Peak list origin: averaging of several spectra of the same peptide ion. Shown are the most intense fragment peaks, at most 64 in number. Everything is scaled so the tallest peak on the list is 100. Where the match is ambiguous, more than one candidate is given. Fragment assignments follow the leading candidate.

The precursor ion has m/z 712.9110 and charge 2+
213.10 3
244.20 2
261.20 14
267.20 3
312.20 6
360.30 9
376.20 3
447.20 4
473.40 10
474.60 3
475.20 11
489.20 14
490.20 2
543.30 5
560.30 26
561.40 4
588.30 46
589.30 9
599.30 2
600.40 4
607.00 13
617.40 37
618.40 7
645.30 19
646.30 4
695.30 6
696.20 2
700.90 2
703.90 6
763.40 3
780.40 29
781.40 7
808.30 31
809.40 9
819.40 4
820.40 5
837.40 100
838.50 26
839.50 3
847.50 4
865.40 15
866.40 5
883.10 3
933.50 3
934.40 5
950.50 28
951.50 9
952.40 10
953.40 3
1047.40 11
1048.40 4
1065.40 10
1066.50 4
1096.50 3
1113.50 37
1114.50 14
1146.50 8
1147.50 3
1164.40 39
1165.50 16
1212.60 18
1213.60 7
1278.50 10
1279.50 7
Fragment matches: {"213.10": "b(2)", "261.20": "y(2)", "312.20": "b(3)", "360.30": "y(3)", "447.20": "a(4)", "473.40": "y(4)", "475.20": "b(4)", "543.30": "y(5)-NH3", "560.30": "y(5)", "561.40": "y(5) isotope", "588.30": "b(5)", "589.30": "b(5) isotope", "599.30": "y(6)-H2O", "607.00": "y(11) 2+", "617.40": "y(6)", "618.40": "y(6) isotope", "645.30": "b(6)", "646.30": "b(6) isotope", "703.90": "p-H2O 2+", "763.40": "y(7)-NH3", "780.40": "y(7)", "781.40": "y(7) isotope", "808.30": "b(7)", "809.40": "b(7) isotope", "819.40": "y(8)-H2O", "820.40": "y(8)-NH3", "837.40": "y(8)", "838.50": "y(8) isotope", "847.50": "b(8)-H2O", "865.40": "b(8)", "866.40": "b(8) isotope", "933.50": "y(9)-NH3", "934.40": "b(9)-H2O", "950.50": "y(9)", "951.50": "y(9) isotope", "952.40": "b(9)", "953.40": "b(9) isotope", "1065.40": "b(10)", "1066.50": "b(10) isotope", "1096.50": "y(10)-NH3", "1113.50": "y(10)", "1114.50": "y(10) isotope", "1146.50": "b(11)-H2O", "1147.50": "b(11)-H2O isotope", "1164.40": "b(11)", "1165.50": "b(11) isotope", "1212.60": "y(11)", "1213.60": "y(11) isotope", "1278.50": "b(12)", "1279.50": "b(12) isotope"}
Candidate sequences:
  VLVYLGYGSLVNK 0.99
Mods: none; Molecular formula: C68H109N15O18; Share of listed intensity explained: 92%

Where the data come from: Origin (species): Gallus gallus. How were the ions fragmented? By CID. Fragments were measured at unit resolution, so match them within 0.5 m/z.